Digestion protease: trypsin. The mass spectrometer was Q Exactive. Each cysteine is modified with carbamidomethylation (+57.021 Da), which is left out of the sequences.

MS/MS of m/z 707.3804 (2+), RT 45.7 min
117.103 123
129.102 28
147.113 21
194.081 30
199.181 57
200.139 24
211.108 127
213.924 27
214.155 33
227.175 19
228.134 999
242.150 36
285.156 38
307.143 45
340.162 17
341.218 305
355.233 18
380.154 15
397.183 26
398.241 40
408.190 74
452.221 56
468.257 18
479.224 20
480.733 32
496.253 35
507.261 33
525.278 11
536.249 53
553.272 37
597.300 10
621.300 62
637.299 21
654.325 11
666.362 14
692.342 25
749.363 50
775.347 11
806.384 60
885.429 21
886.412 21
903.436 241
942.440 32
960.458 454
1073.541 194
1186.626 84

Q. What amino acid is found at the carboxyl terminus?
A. Lysine (K).

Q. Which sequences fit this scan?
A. VQIIGPGGANVTCK
How sure: 99%

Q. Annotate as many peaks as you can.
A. y1-H2O 129.102, y1 147.113, internal-II-CO 199.181, a2 200.139, b2-NH3 211.108, internal-QI-CO 214.155, internal-II 227.175, b2 228.134, internal-QI 242.150, internal-ANV 285.156, y2 307.143, b3 341.218, internal-QII 355.233, internal-PGGAN 397.183, y3 408.190, y9++ 452.221, y10++ 480.733, internal-PGGANV 496.253, y4 507.261, y5 621.300, y6 692.342, y7 749.363, y8 806.384, y9-H2O 885.429, y9-NH3 886.412, y9 903.436, y10-H2O 942.440, y10 960.458, y11 1073.541, y12 1186.626

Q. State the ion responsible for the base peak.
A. The peak at m/z 228.134 is the ion b2, which here means the first 2 residues (VQ), charge 1+.

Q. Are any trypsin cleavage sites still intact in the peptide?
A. Zero missed sites.

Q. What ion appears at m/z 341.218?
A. Peak at m/z 341.218, assigned b3: the first 3 residues (VQI), charge 1+.

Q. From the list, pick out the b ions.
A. b2 and b3.